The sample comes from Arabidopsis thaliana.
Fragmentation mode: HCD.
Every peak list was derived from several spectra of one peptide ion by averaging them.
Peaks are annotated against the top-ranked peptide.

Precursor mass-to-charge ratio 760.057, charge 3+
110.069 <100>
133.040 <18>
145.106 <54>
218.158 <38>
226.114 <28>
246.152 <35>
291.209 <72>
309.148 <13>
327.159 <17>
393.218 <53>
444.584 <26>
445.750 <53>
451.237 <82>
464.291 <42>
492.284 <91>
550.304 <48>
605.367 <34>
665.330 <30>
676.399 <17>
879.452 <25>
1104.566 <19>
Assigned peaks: 291.209 is y1+ +K(itraq4), 451.237 is y2+ +C(cam), 550.304 is y3+ +V, 665.330 is y4+ +D, 879.452 is y6+ +TI, 1104.566 is y8+ +PQ, 246.152 is b1+ +(itraq4)-T, 393.218 is b2+ +F, 492.284 is b3+ +V, 605.367 is b4+ +I, 676.399 is b5+ +A, 218.158 is a1+, 464.291 is a3+, 226.114 is internal PQ, 309.148 is internal PQT-H2O, 327.159 is internal PQT, 110.069 is imm(H), 133.040 is imm(C(cam)), 145.106 is whole tag
Top candidate: (itraq4)-TFVIASNC(cam)HPQTIDVC(cam)K(itraq4) 99%
Theoretical neutral mass: 2277.1489 Da; Matched intensity: 91%; Bond coverage: 11 of 16; Order not shown by the fragments: S6-H9, P10-Q11, T12-I13